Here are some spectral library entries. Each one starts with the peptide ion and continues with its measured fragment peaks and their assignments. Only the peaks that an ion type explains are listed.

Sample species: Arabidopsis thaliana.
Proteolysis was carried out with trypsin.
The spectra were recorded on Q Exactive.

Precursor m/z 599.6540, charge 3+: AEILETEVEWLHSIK
466.279 10 y4-18
484.292 39 y4
506.286 9 y8(2+)
621.334 65 y10(2+)
657.340 14 b6
676.849 48 y11-18(2+)
733.385 16 y12-18(2+)
742.398 36 y12(2+)
783.459 52 y6
894.484 13 y7-18
912.498 100 y7
1011.568 79 y8
1140.614 44 y9
1241.657 95 y10
1370.701 69 y11
Assignment confidence: very high, 99%